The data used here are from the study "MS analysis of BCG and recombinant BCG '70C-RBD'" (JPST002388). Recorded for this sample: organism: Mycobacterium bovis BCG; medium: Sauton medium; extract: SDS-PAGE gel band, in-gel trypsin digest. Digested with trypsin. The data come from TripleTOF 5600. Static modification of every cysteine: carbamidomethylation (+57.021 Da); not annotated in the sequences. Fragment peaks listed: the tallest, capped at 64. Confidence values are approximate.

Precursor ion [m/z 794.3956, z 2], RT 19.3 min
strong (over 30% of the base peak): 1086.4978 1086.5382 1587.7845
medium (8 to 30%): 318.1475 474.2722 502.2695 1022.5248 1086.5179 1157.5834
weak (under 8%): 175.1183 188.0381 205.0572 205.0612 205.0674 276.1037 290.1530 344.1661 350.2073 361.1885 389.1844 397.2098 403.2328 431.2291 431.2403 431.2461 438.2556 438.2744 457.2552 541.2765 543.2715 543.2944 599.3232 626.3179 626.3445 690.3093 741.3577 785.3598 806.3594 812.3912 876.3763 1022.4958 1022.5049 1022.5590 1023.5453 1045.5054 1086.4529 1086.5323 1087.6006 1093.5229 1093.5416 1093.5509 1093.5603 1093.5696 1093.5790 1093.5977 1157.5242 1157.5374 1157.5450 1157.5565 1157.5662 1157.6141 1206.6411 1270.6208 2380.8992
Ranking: {"GM[Oxidation]LLAPLADM[Oxidation]PAEAR": "99%"}
Calculated mass: 1586.7797 Da
Mass error: -1.9 ppm
Intensity explained: 57%
Backbone bonds with an ion: 9 of 14
Observed mass: 1586.777 Da
Order taken from the database: G1-M2, A8-D9, P11-A14
Fragment assignments: 175.1183 -> y1 | 543.2944 -> y5 | 690.3093 -> y6 | 876.3763 -> y8 | 1086.5179 -> y10 | 1157.5662 -> y11 | 1270.6208 -> y12 | 205.0612 -> b2 | 318.1475 -> b3 | 431.2291 -> b4 | 502.2695 -> b5 | 599.3232 -> b6 | 1045.5054 -> b10 | 626.3179 -> y6-CH4SO | 741.3577 -> y7-CH4SO | 812.3912 -> y8-CH4SO | 1022.5248 -> y10-CH4SO | 1093.5603 -> y11-CH4SO | 1206.6411 -> y12-CH4SO | 438.2744 -> b5-CH4SO | 290.1530 -> a3 | 403.2328 -> a4 | 474.2722 -> a5 | 1587.7845 -> prec | 397.2098 -> internal PLAD | 1023.5453 -> y10-CH4SO isotope